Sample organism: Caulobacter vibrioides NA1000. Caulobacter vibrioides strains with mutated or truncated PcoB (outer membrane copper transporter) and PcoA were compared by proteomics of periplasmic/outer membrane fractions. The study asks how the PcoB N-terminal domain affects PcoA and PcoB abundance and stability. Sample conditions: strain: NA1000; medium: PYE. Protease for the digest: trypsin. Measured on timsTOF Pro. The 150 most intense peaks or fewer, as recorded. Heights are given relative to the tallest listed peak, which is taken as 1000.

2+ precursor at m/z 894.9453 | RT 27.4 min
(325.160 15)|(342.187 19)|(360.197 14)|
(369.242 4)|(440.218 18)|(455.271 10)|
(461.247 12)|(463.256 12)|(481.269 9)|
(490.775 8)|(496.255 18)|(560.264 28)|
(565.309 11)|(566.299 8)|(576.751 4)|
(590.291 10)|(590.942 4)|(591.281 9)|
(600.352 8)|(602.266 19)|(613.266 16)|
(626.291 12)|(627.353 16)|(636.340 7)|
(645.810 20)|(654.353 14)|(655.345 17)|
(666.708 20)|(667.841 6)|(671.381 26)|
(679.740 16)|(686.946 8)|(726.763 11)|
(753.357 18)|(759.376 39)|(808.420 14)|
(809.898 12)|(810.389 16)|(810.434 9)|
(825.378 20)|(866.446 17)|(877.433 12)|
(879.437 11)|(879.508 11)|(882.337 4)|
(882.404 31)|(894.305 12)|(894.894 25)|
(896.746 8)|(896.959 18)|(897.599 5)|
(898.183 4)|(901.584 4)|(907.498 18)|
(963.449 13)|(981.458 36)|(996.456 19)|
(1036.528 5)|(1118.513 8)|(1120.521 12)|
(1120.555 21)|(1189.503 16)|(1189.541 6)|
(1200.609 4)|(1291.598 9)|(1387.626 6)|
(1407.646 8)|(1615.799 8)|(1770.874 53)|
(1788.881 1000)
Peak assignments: 360.20 y3 +ANR | 461.25 y4 +T | 590.29 y5 +E | 753.36 y6 +Y | 882.40 y7 +E | 981.46 y8 +V | 1118.51 y9 +H | 1189.54 y10 +A | 645.81 y11^2 +T | 759.38 y13^2 +IN | 809.90 y14^2 +T | 866.45 y15^2 +I | 671.38 b7 | 808.42 b8 +H | 907.50 b9 +V | 1036.53 b10 +E | 342.19 y3-H2O | 963.45 y8-H2O | 1387.63 y12-NH3 | 654.35 b7-NH3 | 879.51 a9
Likeliest peptide: GITINTAHVEYETANR, 99%
PTMs: none | Molecular formula: C76H121N23O27 | Theoretical neutral mass: 1787.8802 Da | Matched intensity: 18% | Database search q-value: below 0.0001 | Protein: Elongation factor Tu (tufA, Q99QM0) | Taxon: Caulobacter vibrioides